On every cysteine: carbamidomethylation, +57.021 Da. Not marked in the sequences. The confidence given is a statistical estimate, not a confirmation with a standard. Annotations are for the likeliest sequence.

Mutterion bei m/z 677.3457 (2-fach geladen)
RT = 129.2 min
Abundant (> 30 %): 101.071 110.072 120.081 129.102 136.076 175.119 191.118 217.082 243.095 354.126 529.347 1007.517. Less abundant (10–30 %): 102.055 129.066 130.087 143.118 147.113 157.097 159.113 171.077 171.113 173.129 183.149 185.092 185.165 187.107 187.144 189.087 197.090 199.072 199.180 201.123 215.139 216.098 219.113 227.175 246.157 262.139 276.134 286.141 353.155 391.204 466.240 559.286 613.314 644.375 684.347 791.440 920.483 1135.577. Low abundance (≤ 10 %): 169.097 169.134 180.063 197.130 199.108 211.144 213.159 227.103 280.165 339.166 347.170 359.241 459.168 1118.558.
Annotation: y1 +R 175.119, y2 +A 246.157, y3 +L 359.241, y5 +GL 529.347, y6 +D 644.375, y7 +F 791.440, y8 +E 920.483, y9 +S 1007.517, y10 +Q 1135.577, b2 +AF 219.113, b3 +Q 347.170, y10-NH3 1118.558, y10-H2O(2+) 559.286, a2 191.118, internal DGL 286.141, Q immonium 101.071, E immonium 102.055, F immonium 120.081
Top candidate: AFQSEFDGLLAR
Certainty: 99%
Other possibilities: none
Modifications: none
Precursor mass error: +3.2 ppm
Cleavages seen: 9 of 11
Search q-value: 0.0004
Measured neutral mass: 1352.677 Da
Order not shown by the fragments: A1-F2, G8-L9

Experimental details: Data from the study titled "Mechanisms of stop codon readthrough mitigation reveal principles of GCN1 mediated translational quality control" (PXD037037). The study covers Caenorhabditis elegans and Homo sapiens. The peptides come from proteins digested with trypsin. The peptide ions were fragmented by HCD; the mass spectrometer was Q Exactive HF.